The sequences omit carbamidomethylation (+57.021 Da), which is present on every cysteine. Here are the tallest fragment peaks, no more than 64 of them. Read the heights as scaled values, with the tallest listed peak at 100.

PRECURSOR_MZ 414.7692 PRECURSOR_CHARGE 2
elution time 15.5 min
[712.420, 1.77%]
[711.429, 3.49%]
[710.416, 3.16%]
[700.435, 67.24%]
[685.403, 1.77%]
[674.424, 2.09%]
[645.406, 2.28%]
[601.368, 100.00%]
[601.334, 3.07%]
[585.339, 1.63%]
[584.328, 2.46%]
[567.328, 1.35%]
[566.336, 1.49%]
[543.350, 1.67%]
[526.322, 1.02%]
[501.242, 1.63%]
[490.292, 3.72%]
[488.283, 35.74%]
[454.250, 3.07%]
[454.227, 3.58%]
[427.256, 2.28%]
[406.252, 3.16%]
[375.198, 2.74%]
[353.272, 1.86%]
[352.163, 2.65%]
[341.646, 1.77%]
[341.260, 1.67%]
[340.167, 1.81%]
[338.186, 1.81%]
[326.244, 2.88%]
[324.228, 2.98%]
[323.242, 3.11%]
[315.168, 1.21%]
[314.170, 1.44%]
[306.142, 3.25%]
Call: KVLLEAR
ID confidence: 98%
Modifications: none
Calculated mass: 827.5229 Da
Error: +1.2 ppm
Matched intensity: 81%
Bonds covered: 4 of 6
Protein: Acetyl-CoA C-acetyltransferase (SAMN05444388_104264, A0A1M5MQS3)
Location: 137-143
Protein's organism: Flavobacterium johnsoniae
Measured neutral mass: 827.524 Da
Peaks accounted for: y5 601.368, y6 700.435, y4 488.283, p-NH3^2 406.252, b3-H2O 323.242, b3-NH3 324.228, int(VLL) 326.244, y3 375.198, int(LLEA) 427.256, b3 341.260, int(LEA) 314.170

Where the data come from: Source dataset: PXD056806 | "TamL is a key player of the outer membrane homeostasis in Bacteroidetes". The sample under study is from Flavobacterium johnsoniae. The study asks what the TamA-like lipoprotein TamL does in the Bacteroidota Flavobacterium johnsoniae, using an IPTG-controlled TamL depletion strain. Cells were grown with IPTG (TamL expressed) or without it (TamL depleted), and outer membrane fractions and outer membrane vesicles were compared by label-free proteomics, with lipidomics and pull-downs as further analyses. The sample: medium: CYE medium. Protease used: trypsin. Note that the instrument was timsTOF Pro.